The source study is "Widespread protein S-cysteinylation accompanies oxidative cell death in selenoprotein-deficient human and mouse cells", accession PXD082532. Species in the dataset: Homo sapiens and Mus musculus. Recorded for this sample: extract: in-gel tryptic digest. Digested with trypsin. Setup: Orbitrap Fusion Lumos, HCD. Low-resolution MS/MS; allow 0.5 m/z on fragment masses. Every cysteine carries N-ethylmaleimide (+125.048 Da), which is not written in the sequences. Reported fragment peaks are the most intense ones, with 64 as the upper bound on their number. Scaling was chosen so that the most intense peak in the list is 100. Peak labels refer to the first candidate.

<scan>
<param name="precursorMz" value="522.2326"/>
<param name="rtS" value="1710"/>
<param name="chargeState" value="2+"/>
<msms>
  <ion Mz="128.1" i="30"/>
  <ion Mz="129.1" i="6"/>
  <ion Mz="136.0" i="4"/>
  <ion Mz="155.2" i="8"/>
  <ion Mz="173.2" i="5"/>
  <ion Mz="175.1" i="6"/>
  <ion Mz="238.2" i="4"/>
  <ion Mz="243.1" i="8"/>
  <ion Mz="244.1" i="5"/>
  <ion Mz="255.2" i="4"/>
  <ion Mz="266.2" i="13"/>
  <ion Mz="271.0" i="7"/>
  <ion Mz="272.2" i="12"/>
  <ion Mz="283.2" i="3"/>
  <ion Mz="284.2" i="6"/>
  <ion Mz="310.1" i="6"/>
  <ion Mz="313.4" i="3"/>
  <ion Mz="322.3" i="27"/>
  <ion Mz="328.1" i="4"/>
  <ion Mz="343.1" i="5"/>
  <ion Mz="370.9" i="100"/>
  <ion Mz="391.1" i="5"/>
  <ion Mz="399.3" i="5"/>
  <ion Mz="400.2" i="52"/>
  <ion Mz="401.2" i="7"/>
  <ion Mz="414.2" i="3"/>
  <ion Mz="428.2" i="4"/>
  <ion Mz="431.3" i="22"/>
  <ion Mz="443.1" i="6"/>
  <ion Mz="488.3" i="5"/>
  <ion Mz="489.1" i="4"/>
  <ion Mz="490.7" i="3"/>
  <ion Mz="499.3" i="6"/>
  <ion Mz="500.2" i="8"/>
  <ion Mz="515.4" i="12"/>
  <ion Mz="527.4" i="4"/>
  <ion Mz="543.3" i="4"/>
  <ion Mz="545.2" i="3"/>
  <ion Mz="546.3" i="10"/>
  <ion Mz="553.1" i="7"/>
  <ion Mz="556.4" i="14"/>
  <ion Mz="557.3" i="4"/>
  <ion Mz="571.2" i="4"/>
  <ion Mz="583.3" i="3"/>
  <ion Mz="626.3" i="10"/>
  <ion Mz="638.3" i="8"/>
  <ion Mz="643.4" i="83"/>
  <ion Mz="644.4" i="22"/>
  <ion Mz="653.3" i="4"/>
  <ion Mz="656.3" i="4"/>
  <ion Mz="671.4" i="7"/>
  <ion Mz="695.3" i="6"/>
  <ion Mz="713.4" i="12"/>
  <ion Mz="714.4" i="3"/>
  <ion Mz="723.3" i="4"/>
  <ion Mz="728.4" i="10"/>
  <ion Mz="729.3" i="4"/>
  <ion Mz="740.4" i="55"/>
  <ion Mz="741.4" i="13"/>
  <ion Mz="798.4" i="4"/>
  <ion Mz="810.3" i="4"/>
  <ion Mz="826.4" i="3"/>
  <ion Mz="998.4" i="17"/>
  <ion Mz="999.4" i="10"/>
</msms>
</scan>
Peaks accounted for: y1 at 175.1, y2-NH3 at 255.2, y2 at 272.2, y3 at 343.1, y4 at 400.2, y4 M+1 at 401.2, b4 at 488.3, y5 at 499.3, b5 at 545.2, y6 at 556.4, y6 M+1 at 557.3, b6-H2O at 626.3, y7-H2O at 653.3, y7 at 671.4, y8 at 728.4, y8 M+1 at 729.3, y9-NH3 at 798.4
Proposed sequence: CSGDGVGAPR - 0.99
Modified residues: only the fixed ones; Formula: C41H66N14O16S; Monoisotopic mass: 1042.4502 Da; Mass error: +0.4 ppm; Matched intensity: 21%; Backbone bonds with an ion: 8 of 9; Observed mass: 1042.451 Da